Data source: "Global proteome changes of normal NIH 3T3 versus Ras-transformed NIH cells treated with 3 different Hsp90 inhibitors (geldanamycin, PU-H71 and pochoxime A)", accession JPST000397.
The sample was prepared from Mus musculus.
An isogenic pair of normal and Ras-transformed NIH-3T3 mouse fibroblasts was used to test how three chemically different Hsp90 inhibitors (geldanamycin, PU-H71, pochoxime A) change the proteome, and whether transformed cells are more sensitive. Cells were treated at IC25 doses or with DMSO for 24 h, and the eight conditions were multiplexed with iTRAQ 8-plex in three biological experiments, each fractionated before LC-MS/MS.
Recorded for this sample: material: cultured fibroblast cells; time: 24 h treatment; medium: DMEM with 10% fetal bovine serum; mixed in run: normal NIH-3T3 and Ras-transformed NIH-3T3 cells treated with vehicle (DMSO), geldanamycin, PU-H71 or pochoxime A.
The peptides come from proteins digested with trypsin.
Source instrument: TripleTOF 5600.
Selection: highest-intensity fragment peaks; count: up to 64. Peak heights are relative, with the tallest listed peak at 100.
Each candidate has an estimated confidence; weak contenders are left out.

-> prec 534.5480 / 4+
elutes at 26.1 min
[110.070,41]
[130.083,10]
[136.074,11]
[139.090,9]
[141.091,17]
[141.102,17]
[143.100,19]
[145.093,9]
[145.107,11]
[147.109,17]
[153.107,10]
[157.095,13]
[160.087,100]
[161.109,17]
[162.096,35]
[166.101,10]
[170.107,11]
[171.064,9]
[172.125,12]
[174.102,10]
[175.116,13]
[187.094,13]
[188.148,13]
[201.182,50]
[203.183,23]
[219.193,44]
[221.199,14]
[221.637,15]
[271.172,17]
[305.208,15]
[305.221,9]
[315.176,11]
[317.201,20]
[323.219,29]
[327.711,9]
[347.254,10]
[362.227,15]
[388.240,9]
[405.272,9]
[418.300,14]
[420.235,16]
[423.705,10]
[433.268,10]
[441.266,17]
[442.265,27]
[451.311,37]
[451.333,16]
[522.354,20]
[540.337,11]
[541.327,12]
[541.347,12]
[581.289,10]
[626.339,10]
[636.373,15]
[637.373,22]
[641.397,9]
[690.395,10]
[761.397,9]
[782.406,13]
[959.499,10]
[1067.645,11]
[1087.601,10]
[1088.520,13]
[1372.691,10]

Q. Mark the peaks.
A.
451.311: y1
522.354: y2
581.289: b2
423.705: b4(2+)
959.499: b5
1088.520: b6
1372.691: b9
317.201: y3-NH3(2+)
636.373: y9-H2O(2+)
782.406: b4-CH4SO
110.070: imm(H)

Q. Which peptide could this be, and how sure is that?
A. {"(itraq8)-M(ox)EHQLELGNLQAK(itraq8)": "almost certain"}

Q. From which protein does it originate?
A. CAP-Gly domain-containing linker protein 2 (Clip2, Q9Z0H8), residues 659 to 671 (other genes whose proteins hold it: 1).

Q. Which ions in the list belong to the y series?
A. y1 and y2.

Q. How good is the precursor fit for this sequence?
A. The calculated m/z is 534.5489, so the error is -1.7 ppm.